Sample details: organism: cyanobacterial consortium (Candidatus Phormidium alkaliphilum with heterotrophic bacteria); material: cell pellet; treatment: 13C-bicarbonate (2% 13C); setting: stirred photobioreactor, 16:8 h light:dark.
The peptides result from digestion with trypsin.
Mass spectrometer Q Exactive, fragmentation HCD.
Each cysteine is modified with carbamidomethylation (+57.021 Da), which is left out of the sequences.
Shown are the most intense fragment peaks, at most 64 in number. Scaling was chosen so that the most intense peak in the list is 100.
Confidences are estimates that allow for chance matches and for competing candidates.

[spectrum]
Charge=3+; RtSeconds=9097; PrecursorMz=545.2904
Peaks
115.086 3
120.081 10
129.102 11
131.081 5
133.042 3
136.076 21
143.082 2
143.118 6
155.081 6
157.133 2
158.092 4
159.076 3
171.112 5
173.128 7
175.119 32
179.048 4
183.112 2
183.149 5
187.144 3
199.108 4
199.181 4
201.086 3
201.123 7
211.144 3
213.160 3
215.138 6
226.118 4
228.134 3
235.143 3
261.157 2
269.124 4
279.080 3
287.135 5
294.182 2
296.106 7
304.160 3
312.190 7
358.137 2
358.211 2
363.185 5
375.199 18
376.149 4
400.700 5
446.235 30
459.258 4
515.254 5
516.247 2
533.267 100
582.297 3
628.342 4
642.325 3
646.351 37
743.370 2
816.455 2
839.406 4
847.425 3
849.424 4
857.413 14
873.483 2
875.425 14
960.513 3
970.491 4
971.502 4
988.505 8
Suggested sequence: TPIFGGSTGGLLSAAER
ID confidence: near certain, 99%
Formula: C71H116N20O24 | Calculated mass: 1632.8471 Da | Mass error: +1.4 ppm | Matched intensity: 76% | Cleavages seen: 12 of 16 | Measured neutral mass: 1632.849 Da
Assignments: {"175.119": "y1", "304.160": "y2", "375.199": "y3", "446.235": "y4", "533.267": "y5", "646.351": "y6", "816.455": "y8", "873.483": "y9", "199.108": "b2", "312.190": "b3", "459.258": "b4", "875.425": "b10", "988.505": "b11", "158.092": "y1-NH3", "287.135": "y2-NH3", "515.254": "y5-H2O", "628.342": "y6-H2O", "294.182": "b3-H2O", "642.325": "b7-H2O", "743.370": "b8-H2O", "857.413": "b10-H2O", "970.491": "b11-H2O", "171.112": "a2", "847.425": "a10", "960.513": "a11", "115.086": "int. AA-CO", "131.081": "int. TG-CO", "143.082": "int. AA", "159.076": "int. TG", "173.128": "int. LS-CO", "183.112": "int. LS-H2O", "183.149": "int. PI-CO", "201.086": "int. AE", "201.123": "int. LS", "211.144": "int. PI", "228.134": "int. GGL", "261.157": "int. IF", "358.211": "int. PIF", "120.081": "immonium F", "971.502": "b11-H2O M+1"}